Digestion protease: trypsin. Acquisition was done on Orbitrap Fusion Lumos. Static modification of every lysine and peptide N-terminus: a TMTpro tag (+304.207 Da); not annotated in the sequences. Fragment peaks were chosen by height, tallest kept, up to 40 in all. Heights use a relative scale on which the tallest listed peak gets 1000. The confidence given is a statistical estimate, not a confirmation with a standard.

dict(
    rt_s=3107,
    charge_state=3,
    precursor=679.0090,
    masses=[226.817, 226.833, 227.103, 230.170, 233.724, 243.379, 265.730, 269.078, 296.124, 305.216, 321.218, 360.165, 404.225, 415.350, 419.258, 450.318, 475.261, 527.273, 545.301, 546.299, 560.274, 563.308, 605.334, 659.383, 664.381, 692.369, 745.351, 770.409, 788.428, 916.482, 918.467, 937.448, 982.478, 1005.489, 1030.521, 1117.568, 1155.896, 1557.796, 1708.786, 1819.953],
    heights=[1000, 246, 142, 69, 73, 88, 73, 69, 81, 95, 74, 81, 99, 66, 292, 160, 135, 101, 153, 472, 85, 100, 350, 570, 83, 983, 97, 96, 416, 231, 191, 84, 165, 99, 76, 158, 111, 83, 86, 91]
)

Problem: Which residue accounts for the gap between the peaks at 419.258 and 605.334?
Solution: The residue mass of tryptophan (W) is 186.079, which matches the gap of 186.076.

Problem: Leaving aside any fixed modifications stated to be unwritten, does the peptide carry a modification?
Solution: None.

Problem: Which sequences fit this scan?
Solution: NWSPESNQEIAATQR (99%)

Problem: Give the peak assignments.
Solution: 227.103 internal-PE, 305.216 intact tag, 404.225 y3, 419.258 b1, 475.261 y4, 546.299 y5, 605.334 b2, 659.383 y6, 664.381 a3, 692.369 b3, 770.409 y7-H2O, 788.428 y7, 916.482 y8, 918.467 b5, 1005.489 b6, 1030.521 y9, 1117.568 y10